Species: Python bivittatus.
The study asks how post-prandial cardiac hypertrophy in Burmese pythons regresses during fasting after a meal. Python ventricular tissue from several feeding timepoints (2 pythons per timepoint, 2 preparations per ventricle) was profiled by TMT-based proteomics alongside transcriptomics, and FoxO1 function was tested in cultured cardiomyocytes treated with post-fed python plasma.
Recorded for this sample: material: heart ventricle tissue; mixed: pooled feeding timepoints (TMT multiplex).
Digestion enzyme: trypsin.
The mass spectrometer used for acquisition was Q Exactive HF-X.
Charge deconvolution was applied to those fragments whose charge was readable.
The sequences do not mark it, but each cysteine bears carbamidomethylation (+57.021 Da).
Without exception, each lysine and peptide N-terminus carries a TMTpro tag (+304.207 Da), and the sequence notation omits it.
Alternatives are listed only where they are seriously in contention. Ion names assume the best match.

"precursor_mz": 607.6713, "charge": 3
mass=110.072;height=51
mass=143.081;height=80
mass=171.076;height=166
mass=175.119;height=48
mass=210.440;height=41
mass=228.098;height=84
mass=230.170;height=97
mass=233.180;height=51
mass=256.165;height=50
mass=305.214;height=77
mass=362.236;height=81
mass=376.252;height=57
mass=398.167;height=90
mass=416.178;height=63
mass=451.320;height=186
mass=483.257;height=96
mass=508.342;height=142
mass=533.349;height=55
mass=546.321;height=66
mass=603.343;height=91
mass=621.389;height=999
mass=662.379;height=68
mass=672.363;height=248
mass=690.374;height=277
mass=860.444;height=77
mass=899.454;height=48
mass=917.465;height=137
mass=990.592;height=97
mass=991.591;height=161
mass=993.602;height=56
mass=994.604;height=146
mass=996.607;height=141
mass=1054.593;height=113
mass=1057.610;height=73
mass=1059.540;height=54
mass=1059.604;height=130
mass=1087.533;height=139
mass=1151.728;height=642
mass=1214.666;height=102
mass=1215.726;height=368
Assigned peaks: 451.320 is y1 +K, 508.342 is y2 +G, 621.389 is y3 +P[+15.9949], 362.236 is b1 +G, 546.321 is b3 +PS, 603.343 is b4 +G, 690.374 is b5 +S, 860.444 is b7 +P[+15.9949]G, 917.465 is b8 +G, 1087.533 is b10 +P[+15.9949]G, 672.363 is b5-H2O, 899.454 is b8-H2O, 662.379 is a5, 1059.540 is a10, 143.081 is internal P[+15.9949]G-CO, 171.076 is internal P[+15.9949]G, 228.098 is internal P[+15.9949]GG, 398.167 is internal P[+15.9949]GGP[+15.9949]G, 305.214 is intact tag
Match: GPSGSP[+15.9949]GGP[+15.9949]GLP[+15.9949]GK 75%; alternatively something unlisted 25%
Neutral mass: 1819.992 Da